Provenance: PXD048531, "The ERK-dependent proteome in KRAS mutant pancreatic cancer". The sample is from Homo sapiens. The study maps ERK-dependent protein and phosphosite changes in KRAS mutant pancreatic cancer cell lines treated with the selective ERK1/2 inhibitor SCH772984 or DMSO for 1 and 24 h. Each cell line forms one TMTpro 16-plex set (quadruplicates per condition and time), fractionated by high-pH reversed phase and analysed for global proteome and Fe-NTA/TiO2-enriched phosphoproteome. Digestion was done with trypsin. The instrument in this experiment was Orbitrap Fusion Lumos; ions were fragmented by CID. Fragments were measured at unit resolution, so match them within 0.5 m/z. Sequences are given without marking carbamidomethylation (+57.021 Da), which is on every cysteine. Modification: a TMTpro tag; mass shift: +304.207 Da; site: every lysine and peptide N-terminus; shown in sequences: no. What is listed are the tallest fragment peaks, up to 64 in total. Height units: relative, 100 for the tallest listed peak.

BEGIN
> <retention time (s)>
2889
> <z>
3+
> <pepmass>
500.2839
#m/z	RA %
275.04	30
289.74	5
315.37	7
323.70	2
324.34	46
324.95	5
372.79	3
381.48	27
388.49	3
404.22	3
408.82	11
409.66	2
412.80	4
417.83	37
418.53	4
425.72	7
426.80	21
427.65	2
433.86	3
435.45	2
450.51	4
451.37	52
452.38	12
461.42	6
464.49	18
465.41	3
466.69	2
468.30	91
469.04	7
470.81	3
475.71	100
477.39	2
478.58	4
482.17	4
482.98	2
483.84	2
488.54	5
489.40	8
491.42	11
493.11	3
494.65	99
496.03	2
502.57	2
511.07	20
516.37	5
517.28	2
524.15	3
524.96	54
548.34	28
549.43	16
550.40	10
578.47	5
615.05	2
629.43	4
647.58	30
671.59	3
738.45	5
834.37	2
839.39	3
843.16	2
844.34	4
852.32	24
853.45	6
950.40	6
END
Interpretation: LCCNPVK
Conf.: near certain
Modifications: only the fixed ones
Mass error: +0.4 ppm
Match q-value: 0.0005
Protein: NAD-dependent protein deacetylase sirtuin-1 (SIRT1, Q96EB6)
Residues: 500-506
Peak annotations:
* 475.71 = b5++
* 494.65 = parent-H2O+++
* 524.96 = b6++
* 451.37 = y1
* 324.34 = y3++
* 417.83 = b4-H2O++
* 647.58 = y3
* 381.48 = y4++
* 852.32 = b4
* 426.80 = b4++
* 452.38 = y1 isotope
* 853.45 = b4 isotope
* 461.42 = y5++
* 738.45 = b3
* 578.47 = b2